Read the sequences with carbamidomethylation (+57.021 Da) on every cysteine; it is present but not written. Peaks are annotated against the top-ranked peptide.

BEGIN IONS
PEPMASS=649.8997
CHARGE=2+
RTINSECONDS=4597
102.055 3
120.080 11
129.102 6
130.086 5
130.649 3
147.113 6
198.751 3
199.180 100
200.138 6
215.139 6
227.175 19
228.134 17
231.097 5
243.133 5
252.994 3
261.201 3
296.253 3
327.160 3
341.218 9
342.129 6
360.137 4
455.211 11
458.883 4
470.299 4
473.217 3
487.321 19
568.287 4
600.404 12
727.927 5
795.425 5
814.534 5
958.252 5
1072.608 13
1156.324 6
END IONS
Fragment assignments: 147.113 is y1; 487.321 is y4; 600.404 is y5; 814.534 is y7; 1072.608 is y9; 227.175 is b2; 129.102 is y1-H2O; 130.086 is y1-NH3; 470.299 is y4-NH3; 568.287 is b5-H2O; 199.180 is a2; 200.138 is int IN-CO; 215.139 is int TL; 228.134 is int IN; 231.097 is int ET; 243.133 is int IE; 341.218 is int LIN; 342.129 is int EET-H2O; 360.137 is int EET; 102.055 is E immonium
What it could be: {"LIEETLINLLK": "very strong, 99%"}
Formula: C60H107N13O18
Protein match: Alanine--tRNA ligase (HMPREF9195_02221, A0AA87TFK0)
Position in protein: 392-402
Measured neutral mass: 1297.785 Da

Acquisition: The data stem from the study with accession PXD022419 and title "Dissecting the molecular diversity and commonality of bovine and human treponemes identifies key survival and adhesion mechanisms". Experimental condition: material: cell pellet. Proteins were subjected to digestion with trypsin. Instrument used: Q Exactive.